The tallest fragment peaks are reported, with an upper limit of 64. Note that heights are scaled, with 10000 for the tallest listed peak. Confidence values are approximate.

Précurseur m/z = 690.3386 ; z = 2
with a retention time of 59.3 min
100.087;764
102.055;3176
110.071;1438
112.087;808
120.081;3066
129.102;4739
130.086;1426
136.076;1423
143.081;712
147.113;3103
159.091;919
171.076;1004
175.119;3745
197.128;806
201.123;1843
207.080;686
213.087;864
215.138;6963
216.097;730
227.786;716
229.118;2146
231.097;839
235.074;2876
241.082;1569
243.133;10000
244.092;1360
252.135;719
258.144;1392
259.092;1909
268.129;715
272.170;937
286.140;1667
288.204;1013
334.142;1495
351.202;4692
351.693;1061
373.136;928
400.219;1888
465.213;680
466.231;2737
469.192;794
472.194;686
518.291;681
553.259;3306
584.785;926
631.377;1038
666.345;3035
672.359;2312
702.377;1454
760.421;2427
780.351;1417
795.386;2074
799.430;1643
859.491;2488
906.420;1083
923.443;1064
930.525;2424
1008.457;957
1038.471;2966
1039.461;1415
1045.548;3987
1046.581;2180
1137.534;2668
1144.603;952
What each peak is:
m/z 147.113: y1 +K
m/z 351.202: y3 +GF
m/z 466.231: y4 +N(+0.98)
m/z 553.259: y5 +S
m/z 666.345: y6 +L
m/z 795.386: y7 +E
m/z 923.443: y8 +Q
m/z 1038.471: y9 +D
m/z 1137.534: y10 +V
m/z 243.133: b2 +LE
m/z 129.102: y1-H2O
m/z 130.086: y1-NH3
m/z 906.420: y8-NH3
m/z 215.138: a2
m/z 373.136: internal DQE
m/z 102.055: E immonium
m/z 120.081: F immonium
Peptide: LEVDQELSN(+0.98)GFK
Confidence: high, 99%
Close rivals: nothing close
Molecular formula: C60H94N14O23
Calculated monoisotopic mass: 1378.6616 Da
Explained intensity: 46%
Protein: Torsin-1A-interacting protein 1 (TOR1AIP1, Q5JTV8)
Observed mass: 1378.663 Da

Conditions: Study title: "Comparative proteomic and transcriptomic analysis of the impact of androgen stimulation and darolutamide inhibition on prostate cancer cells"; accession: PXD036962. The sample derives from Homo sapiens. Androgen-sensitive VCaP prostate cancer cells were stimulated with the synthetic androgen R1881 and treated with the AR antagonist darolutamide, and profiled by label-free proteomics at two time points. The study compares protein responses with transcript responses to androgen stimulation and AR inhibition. Conditions of this sample: strain: VCaP; material: prostate cancer cell line. Peptides were produced with trypsin as the protease. The mass spectrometer used was Q Exactive Plus, with HCD as the fragmentation method.